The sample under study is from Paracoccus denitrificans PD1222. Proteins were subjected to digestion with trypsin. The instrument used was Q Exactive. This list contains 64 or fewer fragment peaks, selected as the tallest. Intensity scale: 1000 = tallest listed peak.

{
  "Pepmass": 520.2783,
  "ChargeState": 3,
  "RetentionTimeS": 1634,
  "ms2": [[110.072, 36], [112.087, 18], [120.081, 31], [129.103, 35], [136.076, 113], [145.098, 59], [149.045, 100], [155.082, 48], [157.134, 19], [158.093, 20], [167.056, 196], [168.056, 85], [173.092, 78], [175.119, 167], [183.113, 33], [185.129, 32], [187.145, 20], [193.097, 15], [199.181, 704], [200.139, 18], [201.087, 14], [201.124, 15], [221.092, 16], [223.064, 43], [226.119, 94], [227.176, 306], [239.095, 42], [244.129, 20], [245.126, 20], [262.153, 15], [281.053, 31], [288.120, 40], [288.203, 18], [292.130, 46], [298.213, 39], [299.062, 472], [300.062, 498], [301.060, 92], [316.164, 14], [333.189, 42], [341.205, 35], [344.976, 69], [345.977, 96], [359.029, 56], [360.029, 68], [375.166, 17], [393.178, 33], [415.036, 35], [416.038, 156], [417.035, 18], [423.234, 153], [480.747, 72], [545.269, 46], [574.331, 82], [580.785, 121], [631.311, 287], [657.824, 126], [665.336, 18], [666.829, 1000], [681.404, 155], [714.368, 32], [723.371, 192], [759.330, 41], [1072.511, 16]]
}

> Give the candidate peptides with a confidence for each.
LLATAEDRDQIASR (99%)

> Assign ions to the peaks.
112.087 -> imm R-NH3, 145.098 -> int(AT-CO), 155.082 -> int(AT-H2O), 157.134 -> int(LA-CO), 158.093 -> y1-NH3, 173.092 -> int(AT), 175.119 -> y1, 185.129 -> int(LA), 199.181 -> a2, 201.087 -> int(AE), 226.119 -> int(ATA-H2O), 227.176 -> b2, 244.129 -> int(ATA), 245.126 -> y2-NH3, 262.153 -> y2, 298.213 -> b3, 316.164 -> y3-NH3, 333.189 -> y3, 423.234 -> y7²⁺, 480.747 -> y8²⁺, 545.269 -> y9²⁺, 574.331 -> y5, 580.785 -> y10²⁺, 631.311 -> y11²⁺, 657.824 -> y12-H2O²⁺, 666.829 -> y12²⁺, 714.368 -> b7, 723.371 -> y13²⁺, 1072.511 -> y9-NH3

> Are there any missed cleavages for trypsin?
Count: 1. Location: after R8.

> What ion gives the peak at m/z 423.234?
m/z 423.234, ion y7²⁺, the last 7 residues (RDQIASR), charge 2+.

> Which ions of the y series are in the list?
y1, y2, y3, y5, y7, y8, y9, y10, y11, y12 and y13.

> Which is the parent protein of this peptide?
DSBA oxidoreductase (Pden_0952, A1B0L9), residues 161 to 174.